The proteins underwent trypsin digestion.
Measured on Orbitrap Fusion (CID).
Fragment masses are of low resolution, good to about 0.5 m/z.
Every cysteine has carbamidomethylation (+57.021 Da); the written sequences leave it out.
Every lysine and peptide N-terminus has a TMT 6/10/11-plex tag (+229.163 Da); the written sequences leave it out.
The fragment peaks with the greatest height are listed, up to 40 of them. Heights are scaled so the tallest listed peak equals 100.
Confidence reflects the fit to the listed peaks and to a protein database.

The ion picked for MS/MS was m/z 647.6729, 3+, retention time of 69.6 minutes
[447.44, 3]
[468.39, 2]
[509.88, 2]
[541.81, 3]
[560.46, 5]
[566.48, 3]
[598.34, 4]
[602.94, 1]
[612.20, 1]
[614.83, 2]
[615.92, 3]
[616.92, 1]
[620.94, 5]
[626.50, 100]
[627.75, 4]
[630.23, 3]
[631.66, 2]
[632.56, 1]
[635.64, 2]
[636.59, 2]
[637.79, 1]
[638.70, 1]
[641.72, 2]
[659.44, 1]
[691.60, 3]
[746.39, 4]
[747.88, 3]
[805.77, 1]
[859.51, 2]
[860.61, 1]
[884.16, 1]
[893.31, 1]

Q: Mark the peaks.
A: {"447.44": "y4", "541.81": "b7²⁺", "560.46": "y5", "598.34": "b8²⁺", "620.94": "y10²⁺", "691.60": "b9²⁺", "746.39": "y6", "859.51": "y7", "860.61": "y7 13C"}

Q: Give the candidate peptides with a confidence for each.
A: {"RPMSAYM[Oxidation]LWLNASR": "90%", "RPM[Oxidation]SAYMLWLNASR": "10%"}
Too few site-determining ions to place the modification firmly.